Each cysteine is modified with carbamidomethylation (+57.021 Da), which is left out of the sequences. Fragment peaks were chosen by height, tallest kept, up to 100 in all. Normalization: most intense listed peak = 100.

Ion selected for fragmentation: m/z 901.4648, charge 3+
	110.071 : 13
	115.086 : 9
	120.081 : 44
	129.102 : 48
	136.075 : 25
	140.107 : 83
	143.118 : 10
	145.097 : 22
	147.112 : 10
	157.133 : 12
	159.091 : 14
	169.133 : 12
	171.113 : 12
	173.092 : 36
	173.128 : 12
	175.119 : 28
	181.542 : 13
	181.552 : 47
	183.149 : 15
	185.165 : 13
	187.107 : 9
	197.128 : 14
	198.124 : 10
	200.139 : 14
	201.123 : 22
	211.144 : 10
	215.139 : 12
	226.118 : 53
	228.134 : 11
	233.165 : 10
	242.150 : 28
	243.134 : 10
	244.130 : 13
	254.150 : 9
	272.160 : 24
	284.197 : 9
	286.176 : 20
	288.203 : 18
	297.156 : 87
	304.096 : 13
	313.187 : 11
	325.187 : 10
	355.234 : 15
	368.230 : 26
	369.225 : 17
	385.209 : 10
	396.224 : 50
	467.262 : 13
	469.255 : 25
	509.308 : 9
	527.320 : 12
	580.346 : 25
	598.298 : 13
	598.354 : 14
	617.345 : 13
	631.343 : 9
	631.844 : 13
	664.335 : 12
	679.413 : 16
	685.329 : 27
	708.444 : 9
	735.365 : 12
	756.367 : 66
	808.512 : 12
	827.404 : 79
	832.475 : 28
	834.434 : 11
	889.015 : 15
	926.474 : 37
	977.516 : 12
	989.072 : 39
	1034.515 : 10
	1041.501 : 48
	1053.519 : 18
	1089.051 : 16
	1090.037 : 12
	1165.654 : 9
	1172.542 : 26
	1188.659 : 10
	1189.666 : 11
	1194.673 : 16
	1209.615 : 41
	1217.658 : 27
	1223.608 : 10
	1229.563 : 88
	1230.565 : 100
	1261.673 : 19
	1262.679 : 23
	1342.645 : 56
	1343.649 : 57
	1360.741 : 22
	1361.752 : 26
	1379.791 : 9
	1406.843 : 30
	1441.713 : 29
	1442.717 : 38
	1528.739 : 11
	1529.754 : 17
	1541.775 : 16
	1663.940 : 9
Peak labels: y11+ M+1 = 1230.565, y11+ = 1229.563, y7+ = 827.404, y6+ = 756.367, y12+ M+1 = 1343.649, y12+ = 1342.645, y9+ = 1041.501, imm. F = 120.081, y13+ M+1 = 1442.717, y8+ = 926.474, b2+ = 173.092, y13+ = 1441.713, y1+ = 175.119, internal AIG = 242.150, y5+ = 685.329, b13+ M+1 = 1361.752, y10+ = 1172.542, b6-H2O+ = 580.346, y3+ = 469.255, imm. Y = 136.075, b12+ M+1 = 1262.679, b13+ = 1360.741, a2+ = 145.097, b3+ = 286.176, b12+ = 1261.673, internal IGK(prop) = 355.234, b6+ = 598.354, internal GMD = 304.096, b12++ M+1 = 631.844, y4+ = 598.298, b5+ = 527.320, internal GK(prop)A = 313.187, b4-H2O+ = 325.187, b10+ = 1034.515, b5-H2O+ = 509.308, b12++ = 631.343
Best candidate: TAIGK(prop)AGYTDKVVIGMDVAASEFFR - strong
Formula: C122H192N30O37S
Calculated mass: 2701.3785 Da
Cleavages seen: 17 of 24
Species: Homo sapiens
Neutral mass: 2701.373 Da

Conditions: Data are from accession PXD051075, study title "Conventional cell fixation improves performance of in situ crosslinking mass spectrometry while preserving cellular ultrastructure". Species listed for the study: Escherichia coli and Homo sapiens. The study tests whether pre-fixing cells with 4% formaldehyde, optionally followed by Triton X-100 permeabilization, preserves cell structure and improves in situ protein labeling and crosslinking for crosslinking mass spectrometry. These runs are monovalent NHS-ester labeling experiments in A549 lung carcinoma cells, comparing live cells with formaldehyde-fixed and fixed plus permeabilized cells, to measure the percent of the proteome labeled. Sample conditions: strain: A549; material: cells; treatment: no fixation; dose: 1 mM labeling reagent; time: 30 min labeling; medium: Ham's F-12K with 10% FBS. Protein cleavage by trypsin. Fragmentation by HCD; spectra measured on Orbitrap Eclipse.